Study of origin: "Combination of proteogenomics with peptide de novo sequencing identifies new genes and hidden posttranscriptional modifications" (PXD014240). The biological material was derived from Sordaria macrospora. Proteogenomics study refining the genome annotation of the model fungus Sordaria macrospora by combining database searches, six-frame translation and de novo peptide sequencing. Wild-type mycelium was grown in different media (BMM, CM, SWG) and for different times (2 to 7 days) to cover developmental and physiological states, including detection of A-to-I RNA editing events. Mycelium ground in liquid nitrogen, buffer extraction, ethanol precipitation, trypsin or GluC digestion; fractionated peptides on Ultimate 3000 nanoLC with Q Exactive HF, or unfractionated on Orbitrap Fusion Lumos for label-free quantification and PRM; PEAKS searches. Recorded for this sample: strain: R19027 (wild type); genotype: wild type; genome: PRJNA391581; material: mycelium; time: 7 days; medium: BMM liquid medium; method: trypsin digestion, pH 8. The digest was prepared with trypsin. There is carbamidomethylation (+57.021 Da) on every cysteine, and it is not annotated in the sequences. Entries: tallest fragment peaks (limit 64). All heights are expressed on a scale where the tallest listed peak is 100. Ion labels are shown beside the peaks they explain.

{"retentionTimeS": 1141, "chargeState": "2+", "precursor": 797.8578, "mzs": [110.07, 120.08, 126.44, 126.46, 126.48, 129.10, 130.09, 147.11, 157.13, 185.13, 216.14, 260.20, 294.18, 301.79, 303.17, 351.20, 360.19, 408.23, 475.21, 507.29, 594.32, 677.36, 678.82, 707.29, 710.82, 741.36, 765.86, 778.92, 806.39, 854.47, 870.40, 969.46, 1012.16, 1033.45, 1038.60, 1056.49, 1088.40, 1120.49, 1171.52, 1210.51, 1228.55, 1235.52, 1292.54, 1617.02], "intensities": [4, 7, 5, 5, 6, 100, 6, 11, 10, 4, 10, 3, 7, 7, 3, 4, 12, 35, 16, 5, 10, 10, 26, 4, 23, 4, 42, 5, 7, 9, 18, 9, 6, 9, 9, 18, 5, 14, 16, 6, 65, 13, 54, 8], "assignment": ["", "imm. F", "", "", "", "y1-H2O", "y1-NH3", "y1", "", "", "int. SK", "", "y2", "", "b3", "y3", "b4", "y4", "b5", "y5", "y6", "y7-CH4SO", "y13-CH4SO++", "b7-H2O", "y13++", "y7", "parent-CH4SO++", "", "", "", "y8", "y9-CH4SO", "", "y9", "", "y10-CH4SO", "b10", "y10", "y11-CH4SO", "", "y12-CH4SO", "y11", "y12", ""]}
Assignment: SSKGDSYEM(ox)SVGGFK
Probability: 99%
Modifications: oxidation on M9; Precursor mass error: +1.9 ppm; Matched intensity: 86%; Organism: Sordaria macrospora; Measured neutral mass: 1593.701 Da; Residues whose order the peaks leave open: none